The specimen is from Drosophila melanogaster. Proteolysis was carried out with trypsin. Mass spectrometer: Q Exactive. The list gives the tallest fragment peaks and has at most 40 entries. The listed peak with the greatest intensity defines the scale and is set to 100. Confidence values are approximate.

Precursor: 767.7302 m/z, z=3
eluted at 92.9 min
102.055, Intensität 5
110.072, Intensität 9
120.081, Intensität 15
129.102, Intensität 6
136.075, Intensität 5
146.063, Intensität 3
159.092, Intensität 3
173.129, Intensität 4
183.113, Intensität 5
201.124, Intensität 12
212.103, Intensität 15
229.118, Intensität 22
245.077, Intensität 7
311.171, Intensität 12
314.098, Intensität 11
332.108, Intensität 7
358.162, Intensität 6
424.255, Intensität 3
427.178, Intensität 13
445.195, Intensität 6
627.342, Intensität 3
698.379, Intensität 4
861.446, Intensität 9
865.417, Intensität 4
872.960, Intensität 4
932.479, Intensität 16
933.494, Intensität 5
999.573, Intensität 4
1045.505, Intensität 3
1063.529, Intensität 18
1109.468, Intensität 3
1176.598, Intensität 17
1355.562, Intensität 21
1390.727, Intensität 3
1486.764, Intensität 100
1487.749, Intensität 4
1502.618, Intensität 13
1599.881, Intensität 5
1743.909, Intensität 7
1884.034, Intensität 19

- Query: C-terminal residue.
  K (lysine).

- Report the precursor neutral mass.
  Mass (neutral) 2300.169 Da, computed as (m/z − 1.00728) × 3.

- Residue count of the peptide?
  21 residues in total.

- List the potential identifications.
  IDESIGTVPNVLMAYAHELTK, 99%

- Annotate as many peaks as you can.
  102.055 [imm E], 110.072 [imm H], 129.102 [y1-H2O], 136.075 [imm Y], 201.124 [a2], 212.103 [internal-PN], 229.118 [b2], 245.077 [internal-DE], 311.171 [internal-VPN], 314.098 [internal-DES-H2O], 332.108 [internal-DES], 358.162 [b3], 424.255 [internal-PNVL], 427.178 [b4-H2O], 445.195 [b4], 627.342 [y5], 698.379 [y6], 861.446 [y7], 932.479 [y8], 1045.505 [y9-H2O], 1063.529 [y9], 1176.598 [y10], 1486.764 [y13], 1743.909 [y16]

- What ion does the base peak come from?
  The peak at m/z 1486.764 is y13: the last 13 residues (PNVLMAYAHELTK), charge 1+.